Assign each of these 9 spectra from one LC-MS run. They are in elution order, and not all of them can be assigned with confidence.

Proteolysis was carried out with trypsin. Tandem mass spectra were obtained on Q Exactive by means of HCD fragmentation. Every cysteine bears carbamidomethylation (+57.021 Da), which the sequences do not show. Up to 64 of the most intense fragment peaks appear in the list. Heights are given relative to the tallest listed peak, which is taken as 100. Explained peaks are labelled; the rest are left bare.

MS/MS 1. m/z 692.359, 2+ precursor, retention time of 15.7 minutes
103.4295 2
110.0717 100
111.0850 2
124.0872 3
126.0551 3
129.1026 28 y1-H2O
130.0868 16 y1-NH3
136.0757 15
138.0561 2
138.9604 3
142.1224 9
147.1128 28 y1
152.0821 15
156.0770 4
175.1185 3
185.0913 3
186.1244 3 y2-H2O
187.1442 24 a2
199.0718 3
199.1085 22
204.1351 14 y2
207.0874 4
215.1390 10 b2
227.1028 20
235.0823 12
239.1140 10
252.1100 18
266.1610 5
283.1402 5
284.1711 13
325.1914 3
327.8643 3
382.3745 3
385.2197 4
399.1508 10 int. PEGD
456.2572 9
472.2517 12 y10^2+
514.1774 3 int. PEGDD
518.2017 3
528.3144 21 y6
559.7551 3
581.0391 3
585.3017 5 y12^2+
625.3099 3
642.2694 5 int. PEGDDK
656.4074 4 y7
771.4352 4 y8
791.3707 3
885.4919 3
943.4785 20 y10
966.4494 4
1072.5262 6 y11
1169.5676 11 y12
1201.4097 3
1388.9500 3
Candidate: ITPEGDDKPGAVGK
Est. probability: 99%

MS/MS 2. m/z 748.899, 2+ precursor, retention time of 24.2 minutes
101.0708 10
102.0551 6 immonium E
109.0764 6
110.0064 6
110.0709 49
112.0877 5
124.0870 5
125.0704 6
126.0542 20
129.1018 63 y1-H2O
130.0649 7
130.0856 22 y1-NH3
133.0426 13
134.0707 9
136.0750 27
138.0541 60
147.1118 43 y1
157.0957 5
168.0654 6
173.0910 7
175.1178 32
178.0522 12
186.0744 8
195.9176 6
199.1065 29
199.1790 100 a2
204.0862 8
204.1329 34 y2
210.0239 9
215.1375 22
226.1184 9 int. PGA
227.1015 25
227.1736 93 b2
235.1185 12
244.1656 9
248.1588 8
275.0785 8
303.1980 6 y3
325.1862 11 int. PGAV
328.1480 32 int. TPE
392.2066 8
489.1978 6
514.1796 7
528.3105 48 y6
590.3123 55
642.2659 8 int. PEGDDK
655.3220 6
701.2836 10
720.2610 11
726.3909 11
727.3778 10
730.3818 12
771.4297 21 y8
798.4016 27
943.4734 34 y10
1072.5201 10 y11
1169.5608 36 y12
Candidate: LITPEGDDKPGAVGK
Est. probability: 99%

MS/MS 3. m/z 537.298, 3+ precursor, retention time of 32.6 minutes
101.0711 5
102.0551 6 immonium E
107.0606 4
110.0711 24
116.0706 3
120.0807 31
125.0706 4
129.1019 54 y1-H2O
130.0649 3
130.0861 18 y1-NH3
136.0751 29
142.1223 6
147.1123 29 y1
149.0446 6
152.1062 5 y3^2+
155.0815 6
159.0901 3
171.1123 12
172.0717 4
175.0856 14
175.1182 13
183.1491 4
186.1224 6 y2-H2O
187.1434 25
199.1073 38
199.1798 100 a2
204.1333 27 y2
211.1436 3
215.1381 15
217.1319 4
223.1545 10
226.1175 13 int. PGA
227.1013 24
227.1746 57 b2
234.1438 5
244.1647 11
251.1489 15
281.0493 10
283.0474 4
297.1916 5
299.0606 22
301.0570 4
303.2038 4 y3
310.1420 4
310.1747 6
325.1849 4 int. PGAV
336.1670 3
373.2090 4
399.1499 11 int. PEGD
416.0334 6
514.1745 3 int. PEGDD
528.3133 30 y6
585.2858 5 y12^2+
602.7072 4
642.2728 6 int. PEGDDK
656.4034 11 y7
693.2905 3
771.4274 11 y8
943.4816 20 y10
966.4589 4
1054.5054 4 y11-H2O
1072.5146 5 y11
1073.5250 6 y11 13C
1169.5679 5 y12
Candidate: ILITPEGDDKPGAVGK
Est. probability: 99%

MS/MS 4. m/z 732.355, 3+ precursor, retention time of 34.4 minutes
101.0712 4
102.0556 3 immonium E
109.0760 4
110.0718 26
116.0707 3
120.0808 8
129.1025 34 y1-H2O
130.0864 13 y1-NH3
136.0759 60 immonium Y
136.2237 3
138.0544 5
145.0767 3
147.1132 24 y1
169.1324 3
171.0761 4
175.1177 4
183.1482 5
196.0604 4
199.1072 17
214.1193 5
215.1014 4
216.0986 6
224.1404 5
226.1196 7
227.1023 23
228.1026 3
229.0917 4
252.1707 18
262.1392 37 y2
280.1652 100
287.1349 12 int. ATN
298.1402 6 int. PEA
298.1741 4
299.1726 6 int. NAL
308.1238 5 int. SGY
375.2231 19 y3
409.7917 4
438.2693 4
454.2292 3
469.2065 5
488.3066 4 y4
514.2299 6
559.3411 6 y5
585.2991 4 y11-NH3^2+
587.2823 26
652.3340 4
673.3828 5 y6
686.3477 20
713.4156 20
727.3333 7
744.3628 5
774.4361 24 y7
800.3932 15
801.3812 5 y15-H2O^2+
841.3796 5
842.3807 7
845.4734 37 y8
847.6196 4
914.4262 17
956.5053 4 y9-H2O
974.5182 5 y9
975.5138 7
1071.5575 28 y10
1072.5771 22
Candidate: PMIM[Oxidation]SGYVNDPEATNALIDK
Est. probability: 60%
Next best: PM[Oxidation]IMSGYVNDPEATNALIDK 30%

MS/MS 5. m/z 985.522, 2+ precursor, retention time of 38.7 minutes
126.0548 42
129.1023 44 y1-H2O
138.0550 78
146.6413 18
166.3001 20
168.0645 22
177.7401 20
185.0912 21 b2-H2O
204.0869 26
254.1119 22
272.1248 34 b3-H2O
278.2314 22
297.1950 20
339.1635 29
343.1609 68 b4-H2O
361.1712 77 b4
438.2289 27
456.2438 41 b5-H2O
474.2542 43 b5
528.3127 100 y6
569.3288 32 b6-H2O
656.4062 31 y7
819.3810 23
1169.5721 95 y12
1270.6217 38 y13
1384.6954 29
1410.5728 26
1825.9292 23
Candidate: TTSAILITPEGDDKPGAVGK
Est. probability: 90%

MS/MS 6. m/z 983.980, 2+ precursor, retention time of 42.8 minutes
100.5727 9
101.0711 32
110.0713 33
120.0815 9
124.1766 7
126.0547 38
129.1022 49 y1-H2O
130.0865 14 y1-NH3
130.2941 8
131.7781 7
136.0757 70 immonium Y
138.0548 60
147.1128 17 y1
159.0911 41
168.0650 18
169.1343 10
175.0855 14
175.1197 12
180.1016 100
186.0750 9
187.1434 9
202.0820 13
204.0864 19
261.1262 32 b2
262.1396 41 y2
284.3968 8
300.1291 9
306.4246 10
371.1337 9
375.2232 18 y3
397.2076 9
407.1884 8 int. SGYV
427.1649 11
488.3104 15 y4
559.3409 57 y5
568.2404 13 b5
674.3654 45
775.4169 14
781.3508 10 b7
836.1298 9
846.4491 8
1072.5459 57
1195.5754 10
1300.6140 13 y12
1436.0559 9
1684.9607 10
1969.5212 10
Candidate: IM[Oxidation]SGYVNDPEATNALIDK
Est. probability: 99%

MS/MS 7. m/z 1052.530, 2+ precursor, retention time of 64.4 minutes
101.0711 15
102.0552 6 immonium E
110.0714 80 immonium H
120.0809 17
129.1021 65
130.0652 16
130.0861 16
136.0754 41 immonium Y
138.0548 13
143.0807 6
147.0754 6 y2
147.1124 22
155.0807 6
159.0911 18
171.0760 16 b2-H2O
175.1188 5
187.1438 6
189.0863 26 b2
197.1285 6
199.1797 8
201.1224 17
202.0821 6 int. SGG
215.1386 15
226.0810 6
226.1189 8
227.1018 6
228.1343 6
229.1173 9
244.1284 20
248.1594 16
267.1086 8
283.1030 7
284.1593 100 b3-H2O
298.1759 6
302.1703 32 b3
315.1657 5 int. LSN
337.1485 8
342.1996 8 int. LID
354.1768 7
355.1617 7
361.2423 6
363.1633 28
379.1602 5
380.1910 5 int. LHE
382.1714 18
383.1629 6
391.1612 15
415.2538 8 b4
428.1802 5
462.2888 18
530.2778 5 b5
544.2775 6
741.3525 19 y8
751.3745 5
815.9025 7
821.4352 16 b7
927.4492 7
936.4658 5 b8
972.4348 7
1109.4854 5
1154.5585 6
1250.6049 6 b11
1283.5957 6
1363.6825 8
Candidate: STLIDKYDLSNLHEIASGGA
Est. probability: 90%

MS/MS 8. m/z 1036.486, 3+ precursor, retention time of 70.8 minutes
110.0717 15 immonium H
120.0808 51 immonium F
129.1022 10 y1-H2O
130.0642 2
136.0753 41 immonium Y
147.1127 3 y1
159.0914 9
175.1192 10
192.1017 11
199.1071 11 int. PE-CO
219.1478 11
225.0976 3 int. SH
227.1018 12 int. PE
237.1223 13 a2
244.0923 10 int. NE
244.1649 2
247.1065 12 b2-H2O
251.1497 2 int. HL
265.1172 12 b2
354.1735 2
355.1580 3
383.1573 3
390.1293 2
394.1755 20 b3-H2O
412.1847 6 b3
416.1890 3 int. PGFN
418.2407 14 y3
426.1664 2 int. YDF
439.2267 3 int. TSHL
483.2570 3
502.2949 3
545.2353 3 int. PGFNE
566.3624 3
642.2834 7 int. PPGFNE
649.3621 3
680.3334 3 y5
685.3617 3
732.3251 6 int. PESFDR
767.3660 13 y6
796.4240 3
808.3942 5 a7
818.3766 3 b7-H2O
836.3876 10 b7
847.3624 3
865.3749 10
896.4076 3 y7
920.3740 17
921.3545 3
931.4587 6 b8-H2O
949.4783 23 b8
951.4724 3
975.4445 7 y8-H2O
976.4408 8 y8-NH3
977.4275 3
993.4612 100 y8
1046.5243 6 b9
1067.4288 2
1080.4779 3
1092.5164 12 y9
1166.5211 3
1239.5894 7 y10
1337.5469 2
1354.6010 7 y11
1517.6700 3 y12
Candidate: YTFVTSHLPPGFNEYDFVPESFDRDK
Est. probability: 99%

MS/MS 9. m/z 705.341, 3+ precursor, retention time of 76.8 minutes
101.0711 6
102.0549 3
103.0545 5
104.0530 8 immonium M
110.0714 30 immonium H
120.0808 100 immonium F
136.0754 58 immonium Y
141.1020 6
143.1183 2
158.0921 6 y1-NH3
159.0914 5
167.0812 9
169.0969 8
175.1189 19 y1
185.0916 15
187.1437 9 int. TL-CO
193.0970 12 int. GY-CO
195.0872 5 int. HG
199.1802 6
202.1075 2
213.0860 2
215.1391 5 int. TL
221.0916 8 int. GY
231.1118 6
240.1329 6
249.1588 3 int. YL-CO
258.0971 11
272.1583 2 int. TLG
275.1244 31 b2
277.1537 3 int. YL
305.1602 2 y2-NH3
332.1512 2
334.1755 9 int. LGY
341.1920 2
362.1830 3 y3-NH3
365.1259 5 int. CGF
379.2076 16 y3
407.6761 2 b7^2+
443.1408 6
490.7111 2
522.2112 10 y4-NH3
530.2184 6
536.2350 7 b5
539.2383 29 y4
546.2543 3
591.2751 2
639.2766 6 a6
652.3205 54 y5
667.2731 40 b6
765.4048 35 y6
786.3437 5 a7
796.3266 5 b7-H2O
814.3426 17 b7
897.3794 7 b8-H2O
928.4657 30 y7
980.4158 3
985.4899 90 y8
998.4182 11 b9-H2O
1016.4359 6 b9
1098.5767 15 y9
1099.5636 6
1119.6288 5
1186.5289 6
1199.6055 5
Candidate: HHGFGMFTTLGYLICGFR
Est. probability: 99%